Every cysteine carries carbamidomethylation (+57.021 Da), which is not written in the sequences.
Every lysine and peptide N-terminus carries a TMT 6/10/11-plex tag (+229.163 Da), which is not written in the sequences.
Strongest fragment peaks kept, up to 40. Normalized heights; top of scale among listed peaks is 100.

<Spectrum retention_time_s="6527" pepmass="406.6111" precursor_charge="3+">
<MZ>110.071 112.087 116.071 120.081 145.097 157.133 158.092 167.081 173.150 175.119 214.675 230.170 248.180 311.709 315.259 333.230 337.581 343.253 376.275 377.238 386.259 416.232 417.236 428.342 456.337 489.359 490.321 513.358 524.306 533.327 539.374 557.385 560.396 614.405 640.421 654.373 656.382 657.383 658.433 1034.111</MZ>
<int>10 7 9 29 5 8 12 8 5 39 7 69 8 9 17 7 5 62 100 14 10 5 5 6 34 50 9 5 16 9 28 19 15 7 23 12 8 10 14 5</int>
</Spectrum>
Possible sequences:
  LITTALK (medium)
  ILTTALK (very low)
Leucine and isoleucine cannot be told apart here.
Precursor neutral mass: 1216.811 Da
Peaks accounted for (first sequence): 230.170 whole tag; 315.259 a1; 343.253 b1; 376.275 y1; 428.342 a2; 456.337 b2; 489.359 y2; 539.374 b3-H2O; 557.385 b3; 560.396 y3; 640.421 b4-H2O; 658.433 b4

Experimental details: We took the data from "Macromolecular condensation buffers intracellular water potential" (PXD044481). The sample was sourced from Mus musculus. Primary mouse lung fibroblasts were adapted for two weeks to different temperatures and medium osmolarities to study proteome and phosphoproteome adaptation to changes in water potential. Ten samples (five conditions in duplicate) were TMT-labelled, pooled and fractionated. Conditions of this sample: material: primary lung fibroblasts; tmt channels: control, hypoosmotic, hyperosmotic, low temperature, high temperature (duplicates) mixed in one run. Proteolysis was carried out with trypsin. Instrument: Q Exactive, HCD.